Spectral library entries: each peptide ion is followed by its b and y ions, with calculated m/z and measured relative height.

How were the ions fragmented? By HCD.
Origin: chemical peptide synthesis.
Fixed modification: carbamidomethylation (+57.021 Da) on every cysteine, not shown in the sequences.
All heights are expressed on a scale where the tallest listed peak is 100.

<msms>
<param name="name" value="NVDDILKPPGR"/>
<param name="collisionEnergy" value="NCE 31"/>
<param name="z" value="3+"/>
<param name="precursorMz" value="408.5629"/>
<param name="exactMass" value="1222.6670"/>
<MZ>175.119 213.627 277.674 329.193 334.216 390.758 426.246 448.272 496.774 505.785 554.341 555.319 667.425</MZ>
<i>16 25 5 25 4 5 100 9 2 18 20 9 14</i>
<label>"y1" "y4(2+)" "y5(2+)" "y3" "y6(2+)" "y7(2+)" "y4" "y8(2+)" "b9(2+)" "y9(2+)" "y5" "y10(2+)" "y6"</label>
</msms>

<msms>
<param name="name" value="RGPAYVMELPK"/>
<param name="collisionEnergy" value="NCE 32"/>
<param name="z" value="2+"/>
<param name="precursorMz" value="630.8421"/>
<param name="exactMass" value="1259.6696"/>
<MZ>147.113 214.130 244.166 311.183 322.679 357.250 382.220 388.200 452.721 486.292 509.263 545.283 617.333 644.352 716.401 775.392 879.464 904.435 1017.519 1104.576</MZ>
<i>13 1 100 1 3 9 1 3 4 1 1 5 2 16 1 12 1 70 57 1</i>
<label>"y1" "b2" "y2" "b3" "b6(2+)" "y3" "b4" "b7(2+)" "b8(2+)" "y4" "b9(2+)" "b5" "y5" "b6" "y6" "b7" "y7" "b8" "b9" "y10"</label>
</msms>

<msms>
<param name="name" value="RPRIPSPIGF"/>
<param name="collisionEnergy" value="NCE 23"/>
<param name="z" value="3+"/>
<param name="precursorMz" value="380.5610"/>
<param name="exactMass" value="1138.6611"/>
<MZ>166.086 223.108 262.177 310.703 354.219 402.746 459.288 487.798 523.346 707.431</MZ>
<i>31 27 1 1 13 3 84 100 1 1</i>
<label>"y1" "y2" "b4(2+)" "b5(2+)" "b6(2+)" "b7(2+)" "b8(2+)" "b9(2+)" "b4" "b6"</label>
</msms>

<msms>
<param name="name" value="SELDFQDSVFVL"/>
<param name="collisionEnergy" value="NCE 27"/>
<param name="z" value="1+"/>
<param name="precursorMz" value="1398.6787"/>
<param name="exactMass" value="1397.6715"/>
<MZ>217.082 330.166 445.193 592.261 720.320 807.425 835.347 922.379 954.493 1021.447 1168.516 1267.584</MZ>
<i>21 17 54 65 54 9 76 62 3 100 81 36</i>
<label>"b2" "b3" "b4" "b5" "b6" "y7" "b7" "b8" "y8" "b9" "b10" "b11"</label>
</msms>

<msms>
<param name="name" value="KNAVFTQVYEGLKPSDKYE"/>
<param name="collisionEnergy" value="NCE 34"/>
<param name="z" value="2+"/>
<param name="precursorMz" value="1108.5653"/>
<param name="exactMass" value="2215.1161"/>
<MZ>148.060 243.145 311.124 314.182 413.251 439.219 554.246 560.319 641.278 661.367 738.330 789.425 866.425 888.494 953.507 1035.039 1036.531 1044.518 1051.557 1165.573 1180.600 1328.637 1350.705 1427.705</MZ>
<i>5 21 14 21 32 30 8 20 10 14 100 14 41 22 5 6 25 5 8 12 10 19 6 6</i>
<label>"y1" "b2" "y2" "b3" "b4" "y3" "y4" "b5" "y5" "b6" "y6" "b7" "y7" "b8" "b17(2+)" "b18(2+)" "y9" "y18(2+)" "b9" "y10" "b10" "y11" "b12" "y12"</label>
</msms>

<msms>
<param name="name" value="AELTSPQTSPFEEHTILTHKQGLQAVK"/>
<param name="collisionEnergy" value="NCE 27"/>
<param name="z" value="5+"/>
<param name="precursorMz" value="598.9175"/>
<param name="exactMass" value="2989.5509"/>
<MZ>147.113 159.113 201.087 246.181 314.171 317.218 415.219 436.272 502.251 555.325 568.325 599.304 611.339 611.867 660.362 692.713 718.933 721.723 743.441 755.406 787.462 849.434 916.505 1038.565</MZ>
<i>4 1 2 1 1 1 1 1 3 1 1 100 1 2 3 30 1 2 1 2 2 1 2 2</i>
<label>"y1" "y3(2+)" "b2" "y2" "b3" "y3" "b4" "y8(2+)" "b5" "y10(2+)" "y15(3+)" "b6" "y16(3+)" "y11(2+)" "y17(3+)" "y18(3+)" "y13(2+)" "y19(3+)" "y7" "y20(3+)" "y14(2+)" "b23(3+)" "y16(2+)" "y18(2+)"</label>
</msms>

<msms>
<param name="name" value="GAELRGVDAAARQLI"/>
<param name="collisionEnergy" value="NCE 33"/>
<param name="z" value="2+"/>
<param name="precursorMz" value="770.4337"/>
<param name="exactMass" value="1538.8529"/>
<MZ>129.066 132.102 245.186 258.108 371.193 373.245 435.227 470.746 506.265 527.294 529.346 584.315 585.341 600.383 641.883 648.344 671.420 683.383 704.886 706.404 742.457 798.410 857.484 869.448 940.485 956.552 1011.522 1013.574</MZ>
<i>8 4 6 16 2 2 2 4 3 15 5 37 14 5 100 18 7 5 14 4 95 94 15 8 12 4 10 38</i>
<label>"b2" "y1" "y2" "b3" "b4" "y3" "b9(2+)" "b10(2+)" "b11(2+)" "b5" "y4" "b6" "y11(2+)" "y5" "y12(2+)" "b13(2+)" "y6" "b7" "b14(2+)" "y13(2+)" "y7" "b8" "y8" "b9" "b10" "y9" "b11" "y10"</label>
</msms>